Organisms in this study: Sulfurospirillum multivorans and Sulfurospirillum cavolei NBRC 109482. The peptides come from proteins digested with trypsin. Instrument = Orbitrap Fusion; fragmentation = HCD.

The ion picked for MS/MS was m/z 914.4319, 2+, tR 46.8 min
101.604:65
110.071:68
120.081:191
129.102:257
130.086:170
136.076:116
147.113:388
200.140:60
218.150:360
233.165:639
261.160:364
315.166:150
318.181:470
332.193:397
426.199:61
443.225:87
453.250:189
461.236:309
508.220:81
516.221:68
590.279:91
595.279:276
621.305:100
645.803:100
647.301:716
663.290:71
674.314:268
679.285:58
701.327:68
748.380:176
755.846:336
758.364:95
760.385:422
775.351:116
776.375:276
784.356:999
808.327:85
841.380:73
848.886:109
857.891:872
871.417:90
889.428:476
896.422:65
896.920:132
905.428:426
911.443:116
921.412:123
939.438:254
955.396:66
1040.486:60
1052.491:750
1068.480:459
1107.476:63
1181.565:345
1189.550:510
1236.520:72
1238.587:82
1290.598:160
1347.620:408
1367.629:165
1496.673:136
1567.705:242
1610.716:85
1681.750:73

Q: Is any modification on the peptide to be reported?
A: No modification to report.

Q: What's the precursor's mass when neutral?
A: Multiplying (m/z − 1.00728) by 2 gives a neutral mass of 1826.849 Da.

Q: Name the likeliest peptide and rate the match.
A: IFGYGTHYEIGEENAK
Probability: 99%
Competing matches: none found

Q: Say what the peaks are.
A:
147.113 → y1 +K
218.150 → y2 +A
332.193 → y3 +N
461.236 → y4 +E
590.279 → y5 +E
647.301 → y6 +G
760.385 → y7 +I
889.428 → y8 +E
1052.491 → y9 +Y
1189.550 → y10 +H
595.279 → y10 2+
1290.598 → y11 +T
645.803 → y11 2+
1347.620 → y12 +G
674.314 → y12 2+
755.846 → y13 2+ +Y
1567.705 → y14 +G
784.356 → y14 2+
857.891 → y15 2+ +F
261.160 → b2 +IF
318.181 → b3 +G
776.375 → b7
939.438 → b8 +Y
1068.480 → b9 +E
1181.565 → b10 +I
1238.587 → b11 +G
1367.629 → b12 +E
1496.673 → b13 +E
1610.716 → b14 +N
1681.750 → b15 +A
841.380 → b15 2+
129.102 → y1-H2O
130.086 → y1-NH3
200.140 → y2-H2O
315.166 → y3-NH3
443.225 → y4-H2O
871.417 → y8-H2O
775.351 → y14-H2O 2+
848.886 → y15-H2O 2+
621.305 → b6-H2O
758.364 → b7-H2O
233.165 → a2
748.380 → a7
911.443 → a8
1040.486 → a9
905.428 → parent-H2O 2+
110.071 → H immonium
120.081 → F immonium
136.076 → Y immonium

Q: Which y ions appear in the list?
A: y1, y2, y3, y4, y5, y6, y7, y8, y9, y10, y11, y12, y13, y14 and y15.